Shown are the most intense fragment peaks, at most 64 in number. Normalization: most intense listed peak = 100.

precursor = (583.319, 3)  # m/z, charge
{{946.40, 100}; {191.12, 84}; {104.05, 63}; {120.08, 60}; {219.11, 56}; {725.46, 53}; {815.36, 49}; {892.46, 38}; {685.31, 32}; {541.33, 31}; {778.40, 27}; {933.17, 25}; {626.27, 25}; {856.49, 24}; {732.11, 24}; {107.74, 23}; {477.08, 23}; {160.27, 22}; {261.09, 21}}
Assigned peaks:
104.05	immonium M
120.08	immonium F
541.33	b5+
725.46	b7+
778.40	y7+
856.49	b8+
892.46	y8+
Proposed peptide: KILADLAMNDINAFAK
Confidence in the match: fairly confident
PTMs: none
Explained intensity: 38%
Bonds covered: 4 of 15
Protein match: Large ribosomal subunit protein bL20 (rplT, A0A4P9C512)
Residues: 93-108
Organism: Eubacterium maltosivorans
Observed mass: 1746.935 Da
Order not fixed by the main ion series: K1-D5, L6-A7, D10-K16

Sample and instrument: Organism(s): Eubacterium maltosivorans. Sample details: material: cells; medium: basal medium with 2.5 g/L peptone and 2.5 g/L yeast extract; treatment: carnitine; dose: 20 mM; time: late exponential phase. Enzyme: trypsin. Instrument = Orbitrap Exploris 480; fragmentation = HCD.